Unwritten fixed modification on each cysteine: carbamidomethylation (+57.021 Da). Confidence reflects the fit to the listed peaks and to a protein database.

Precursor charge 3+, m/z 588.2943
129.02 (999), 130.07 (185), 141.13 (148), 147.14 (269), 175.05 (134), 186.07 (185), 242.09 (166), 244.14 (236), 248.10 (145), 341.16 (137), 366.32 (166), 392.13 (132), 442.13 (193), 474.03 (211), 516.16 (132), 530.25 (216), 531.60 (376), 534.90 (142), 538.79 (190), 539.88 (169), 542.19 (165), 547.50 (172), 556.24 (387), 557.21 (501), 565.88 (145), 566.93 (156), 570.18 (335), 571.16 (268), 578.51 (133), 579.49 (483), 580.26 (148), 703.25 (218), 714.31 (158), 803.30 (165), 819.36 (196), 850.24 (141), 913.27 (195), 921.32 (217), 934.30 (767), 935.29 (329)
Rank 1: TAKPTGSAQAM[Oxidation]DPVSTGK
Probability: 90%
Other contenders: none
Modified residues: oxidation on M11
Matched intensity: 34%
Backbone bonds with an ion: 7 of 17
Measured neutral mass: 1761.861 Da
Termini: one end was not made by the enzyme
Interpreted peaks:
- y1-H2O, 129.02
- y1, 147.14
- y2-H2O, 186.07
- y4, 392.13
- y10-H2O^2+, 516.16
- b6, 556.24
- y6-H2O, 570.18
- y7, 703.25
- b8, 714.31
- y8, 850.24
- b10, 913.27
- y9, 921.32

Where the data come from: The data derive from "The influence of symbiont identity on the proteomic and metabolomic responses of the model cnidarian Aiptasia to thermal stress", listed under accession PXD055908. Sample source (organism): Exaiptasia diaphana. The sample: material: host tissue fraction (symbionts removed). Digested with trypsin. Instrument = Orbitrap Fusion Lumos; fragmentation = HCD. Fragment m/z values are accurate only to about 0.5.